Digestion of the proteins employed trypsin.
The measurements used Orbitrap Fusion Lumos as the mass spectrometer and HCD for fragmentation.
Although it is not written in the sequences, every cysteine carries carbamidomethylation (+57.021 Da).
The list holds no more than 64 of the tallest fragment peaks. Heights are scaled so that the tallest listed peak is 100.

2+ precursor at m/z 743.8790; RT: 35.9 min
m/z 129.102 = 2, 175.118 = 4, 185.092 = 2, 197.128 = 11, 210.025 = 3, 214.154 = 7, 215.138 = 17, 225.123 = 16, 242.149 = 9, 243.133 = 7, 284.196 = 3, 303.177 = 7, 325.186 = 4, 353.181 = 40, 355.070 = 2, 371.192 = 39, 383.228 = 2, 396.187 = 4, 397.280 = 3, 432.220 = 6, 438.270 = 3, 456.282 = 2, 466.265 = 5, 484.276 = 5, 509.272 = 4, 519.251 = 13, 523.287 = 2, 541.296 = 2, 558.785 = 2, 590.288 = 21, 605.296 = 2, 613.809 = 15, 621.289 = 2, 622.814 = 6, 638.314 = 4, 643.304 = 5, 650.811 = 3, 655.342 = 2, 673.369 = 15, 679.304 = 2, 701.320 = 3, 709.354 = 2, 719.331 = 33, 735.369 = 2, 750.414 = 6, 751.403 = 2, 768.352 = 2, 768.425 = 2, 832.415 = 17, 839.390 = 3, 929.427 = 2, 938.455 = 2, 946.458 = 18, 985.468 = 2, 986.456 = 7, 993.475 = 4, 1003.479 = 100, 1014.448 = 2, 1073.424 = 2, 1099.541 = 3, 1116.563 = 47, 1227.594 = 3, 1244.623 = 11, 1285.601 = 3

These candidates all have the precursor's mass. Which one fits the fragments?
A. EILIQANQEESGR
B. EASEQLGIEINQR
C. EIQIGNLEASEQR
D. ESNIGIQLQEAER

Best fit: C

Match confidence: firm, 99%
Peak labels: 1003.48 y(9), 1116.56 y(10), 353.18 b(3)-H2O, 371.19 b(3), 719.33 y(6), 590.29 y(5), 946.46 y(8), 215.14 a(2), 832.42 y(7), 225.12 b(2)-H2O, 613.81 y(11)-H2O++, 519.25 y(4), 1244.62 y(11), 242.15 int. IQ, 303.18 y(2), 243.13 b(2), 986.46 y(9)-NH3, 214.15 int. IQ-CO, 432.22 y(3), 622.81 y(11)++, 750.41 b(7)-H2O, 466.27 b(4)-H2O, 484.28 b(4), 175.12 y(1), 638.31 b(6)-NH3, 1227.59 y(11)-NH3, 1099.54 y(10)-NH3, 701.32 y(6)-H2O, 523.29 b(5)-H2O, 735.37 p-NH3++, 768.43 b(7), 541.30 b(5), 751.40 b(7)-NH3, 929.43 y(8)-NH3, 558.79 y(10)++, 655.34 b(6), 985.47 y(9)-H2O, 456.28 a(4)